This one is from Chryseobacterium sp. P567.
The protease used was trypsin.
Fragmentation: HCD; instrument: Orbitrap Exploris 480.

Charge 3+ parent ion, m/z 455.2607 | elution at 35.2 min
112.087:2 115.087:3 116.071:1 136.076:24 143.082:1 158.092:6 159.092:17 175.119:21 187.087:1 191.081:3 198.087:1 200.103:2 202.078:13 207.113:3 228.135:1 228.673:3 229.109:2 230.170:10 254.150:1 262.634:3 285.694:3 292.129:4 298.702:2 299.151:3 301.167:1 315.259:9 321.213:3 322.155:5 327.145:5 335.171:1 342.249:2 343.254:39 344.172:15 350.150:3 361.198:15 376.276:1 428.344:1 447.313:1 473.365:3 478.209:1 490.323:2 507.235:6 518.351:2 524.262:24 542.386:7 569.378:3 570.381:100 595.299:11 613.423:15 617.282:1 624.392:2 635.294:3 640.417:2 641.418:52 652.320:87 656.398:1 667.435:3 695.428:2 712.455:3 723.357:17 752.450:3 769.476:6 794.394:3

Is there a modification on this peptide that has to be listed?
Yes. To be listed: a TMT 6/10/11-plex tag on the N-terminus.

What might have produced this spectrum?
#1 (tmt)-ILNAAGAYWR - 99%

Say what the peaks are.
112.09 imm R-NH3, 115.09 internal AA-CO, 136.08 imm Y, 143.08 internal AA, 158.09 y1-NH3, 159.09 imm W, 175.12 y1, 200.10 internal AAG, 228.14 internal LN, 230.17 intact tag, 262.63 y3 2+, 292.13 internal GAY, 315.26 a1, 322.16 internal YW-CO, 343.25 b1, 344.17 y2-NH3, 350.15 internal YW, 361.20 y2, 428.34 a2, 478.21 internal GAYW, 507.24 y3-NH3, 524.26 y3, 542.39 a3, 570.38 b3, 595.30 y4, 613.42 a4, 624.39 b4-NH3, 635.29 y5-NH3, 641.42 b4, 652.32 y5, 695.43 b5-NH3, 712.46 b5, 723.36 y6, 752.45 b6-NH3, 769.48 b6, 794.39 y7

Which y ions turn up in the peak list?
y1, y2, y3, y4, y5, y6 and y7.

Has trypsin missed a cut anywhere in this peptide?
None.

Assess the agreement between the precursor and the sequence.
The deviation from the calculated m/z of 455.2610 is -0.6 ppm.